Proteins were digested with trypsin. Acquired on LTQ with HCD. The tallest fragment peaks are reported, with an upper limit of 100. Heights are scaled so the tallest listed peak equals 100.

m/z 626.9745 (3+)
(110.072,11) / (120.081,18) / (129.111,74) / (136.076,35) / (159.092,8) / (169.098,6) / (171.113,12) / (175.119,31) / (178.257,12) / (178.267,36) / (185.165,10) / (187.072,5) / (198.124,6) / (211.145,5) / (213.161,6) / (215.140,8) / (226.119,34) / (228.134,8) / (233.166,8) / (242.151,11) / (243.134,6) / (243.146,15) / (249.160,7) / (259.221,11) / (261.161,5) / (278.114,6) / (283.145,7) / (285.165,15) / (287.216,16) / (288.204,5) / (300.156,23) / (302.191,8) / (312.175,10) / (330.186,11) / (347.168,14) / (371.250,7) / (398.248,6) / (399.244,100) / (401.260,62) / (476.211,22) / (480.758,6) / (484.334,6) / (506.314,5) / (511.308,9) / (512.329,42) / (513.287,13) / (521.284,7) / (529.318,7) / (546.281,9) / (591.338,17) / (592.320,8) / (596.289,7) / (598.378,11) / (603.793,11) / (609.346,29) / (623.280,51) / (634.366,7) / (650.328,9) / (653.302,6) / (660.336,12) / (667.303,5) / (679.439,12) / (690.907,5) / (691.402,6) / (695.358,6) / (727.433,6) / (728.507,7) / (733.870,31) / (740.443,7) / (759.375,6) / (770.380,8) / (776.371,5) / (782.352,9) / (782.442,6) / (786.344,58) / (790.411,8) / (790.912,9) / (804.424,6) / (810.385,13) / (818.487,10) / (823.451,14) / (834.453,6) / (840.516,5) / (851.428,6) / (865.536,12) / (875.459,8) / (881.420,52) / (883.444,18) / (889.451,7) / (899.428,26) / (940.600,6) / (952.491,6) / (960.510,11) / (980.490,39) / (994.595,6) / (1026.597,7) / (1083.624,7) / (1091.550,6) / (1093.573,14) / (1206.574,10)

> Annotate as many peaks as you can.
* 175.119 = y1
* 347.168 = y3
* 476.211 = y4
* 623.280 = y5
* 786.344 = y6
* 899.428 = y7
* 776.371 = y13(2+)
* 596.289 = b5
* 695.358 = b6
* 810.385 = b7
* 881.420 = b8
* 980.490 = b9
* 1093.573 = b10
* 952.491 = a9
* 110.072 = H immonium
* 120.081 = F immonium
* 136.076 = Y immonium

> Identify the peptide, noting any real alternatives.
* VVEHMVDAVLYFEGDR (0.99)

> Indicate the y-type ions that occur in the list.
y1, y3, y4, y5, y6, y7 and y13.

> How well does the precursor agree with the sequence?
That is an error of +1.9 ppm, since the calculated m/z is 626.9733.